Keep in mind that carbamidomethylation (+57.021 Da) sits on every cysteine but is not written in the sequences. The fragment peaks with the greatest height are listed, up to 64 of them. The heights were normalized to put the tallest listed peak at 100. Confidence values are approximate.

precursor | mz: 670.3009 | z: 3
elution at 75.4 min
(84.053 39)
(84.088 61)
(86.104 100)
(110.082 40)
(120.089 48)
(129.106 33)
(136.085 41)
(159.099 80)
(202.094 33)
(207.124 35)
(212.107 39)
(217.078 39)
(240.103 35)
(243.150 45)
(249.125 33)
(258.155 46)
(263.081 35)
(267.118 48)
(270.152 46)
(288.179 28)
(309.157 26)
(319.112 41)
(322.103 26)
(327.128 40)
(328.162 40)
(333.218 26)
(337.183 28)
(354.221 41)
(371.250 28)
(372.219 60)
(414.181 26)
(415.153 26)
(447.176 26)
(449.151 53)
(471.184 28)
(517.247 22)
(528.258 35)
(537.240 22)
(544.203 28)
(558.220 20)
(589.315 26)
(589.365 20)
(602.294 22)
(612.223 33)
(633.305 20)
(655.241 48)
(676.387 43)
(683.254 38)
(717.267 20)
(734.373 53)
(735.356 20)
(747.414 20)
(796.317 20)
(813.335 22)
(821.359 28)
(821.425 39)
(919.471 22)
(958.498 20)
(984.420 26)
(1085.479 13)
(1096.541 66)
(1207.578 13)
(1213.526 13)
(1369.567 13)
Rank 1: M(+15.99)DWYAIQTYSGSEQSVK
Confidence: highly likely, 90%
Mods: oxidation on M1
Molecular formula: C88H129N21O31S
Precursor error: -3.7 ppm
Matched intensity: 16%
Backbone bonds with an ion: 9 of 16
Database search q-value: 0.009
Source protein: Transcription termination/antitermination protein NusG (nusG, P55976)
Organism: Helicobacter pylori
Order taken from the database: M1-D2, T8-Y9, G11-Q14, S15-K17
Annotation: 333.218 [y3 +SVK] | 734.373 [y7] | 821.425 [y8 +S] | 1085.479 [y10 +TY] | 1213.526 [y11 +Q] | 263.081 [b2 +M(+15.99)D] | 449.151 [b3 +W] | 612.223 [b4 +Y] | 683.254 [b5 +A] | 796.317 [b6 +I] | 129.106 [y1-H2O]

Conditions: Conditions of this sample: organism: Helicobacter pylori. Enzyme used for proteolysis: trypsin.